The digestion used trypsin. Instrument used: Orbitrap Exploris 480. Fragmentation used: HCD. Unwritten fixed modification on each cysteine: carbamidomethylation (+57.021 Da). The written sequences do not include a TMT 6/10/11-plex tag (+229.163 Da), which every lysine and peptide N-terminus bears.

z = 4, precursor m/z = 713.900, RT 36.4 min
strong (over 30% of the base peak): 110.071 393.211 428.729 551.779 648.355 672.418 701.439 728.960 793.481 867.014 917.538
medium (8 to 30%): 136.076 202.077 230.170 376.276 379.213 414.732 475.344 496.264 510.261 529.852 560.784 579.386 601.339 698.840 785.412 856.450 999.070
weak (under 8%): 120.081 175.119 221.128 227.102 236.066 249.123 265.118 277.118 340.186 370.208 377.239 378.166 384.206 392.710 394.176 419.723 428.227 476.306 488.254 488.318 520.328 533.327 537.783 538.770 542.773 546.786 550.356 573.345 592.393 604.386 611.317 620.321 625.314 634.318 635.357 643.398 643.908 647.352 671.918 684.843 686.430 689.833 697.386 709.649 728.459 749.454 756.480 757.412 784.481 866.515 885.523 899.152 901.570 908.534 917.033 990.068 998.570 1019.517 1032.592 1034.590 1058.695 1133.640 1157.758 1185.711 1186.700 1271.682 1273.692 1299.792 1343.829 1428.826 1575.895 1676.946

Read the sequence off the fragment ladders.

At charge 4+, a precursor m/z of 713.900 gives a neutral mass of 2851.571 Da.

Starting from water plus a proton (19.018), the y series reads from the C-terminus:
y1 376.276: +357.258 = K(+229.16)
y2 475.344: +99.068 = V
y3 604.386: +129.042 = E
y4 701.439: +97.053 = P
y5 1058.695: +357.256 = K(+229.16)
y6 1157.758: +99.063 = V
y? 1343.829: +186.071 = possibly W, or A + D, or E + G (order not shown)
Subtract the last y ion from the whole peptide (MH+): 1508.75 = residues not identified by this step

Here is the b series, read from the N-terminus and starting from a proton (1.007):
b1 377.239: +376.232 = F with the terminal +229.16
b2 476.306: +99.067 = V
b3 533.327: +57.021 = G
b4 648.355: +115.028 = D
b5 785.412: +137.057 = H
b6 856.450: +71.038 = A
b7 1019.517: +163.067 = Y

Between the cleavages of b 1019.517 and y 1343.829, by the precursor mass: 490.24 = residues not identified by this step

These singly charged ions give only part of the sequence: FVGDHAY<gap 490.24><gap 186.071>VKPEVK.

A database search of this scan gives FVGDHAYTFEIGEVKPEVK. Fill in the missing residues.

TFEI weighs 490.243, for the gap of 490.24.
GE weighs 186.064, for the gap of 186.071.
Whole peptide: calculated 2851.573 Da, measured 2851.571.

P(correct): 99%
Ion assignments: y1 (376.276), y2 (475.344), y3 (604.386), y4 (701.439), y5 (1058.695), y5²⁺ (529.852), y6 (1157.758), y6²⁺ (579.386), y7²⁺ (643.908), y8 (1343.829), y8²⁺ (672.418), y9²⁺ (728.960), y10²⁺ (793.481), y11²⁺ (867.014), y12²⁺ (917.538), y13²⁺ (999.070), y14²⁺ (1034.590), b1 (377.239), b2 (476.306), b3 (533.327), b4 (648.355), b5 (785.412), b5²⁺ (393.211), b6 (856.450), b6²⁺ (428.729), b7 (1019.517), b7²⁺ (510.261), b8²⁺ (560.784), b9²⁺ (634.318), b10²⁺ (698.840), y10-H2O²⁺ (784.481), y12-H2O²⁺ (908.534), y13-H2O²⁺ (990.068), b5-H2O²⁺ (384.206), b6-H2O²⁺ (419.723), b8-H2O²⁺ (551.779), b9-H2O²⁺ (625.314), b10-H2O²⁺ (689.833), precursor-NH3⁴⁺ (709.649), internal-TF-CO (221.128), internal-PE (227.102), internal-TF (249.123), internal-YT (265.118), internal-FE (277.118), internal-TFE (378.166), internal-GEVK (643.398), immonium H (110.071), immonium F (120.081), immonium Y (136.076), whole tag (230.170)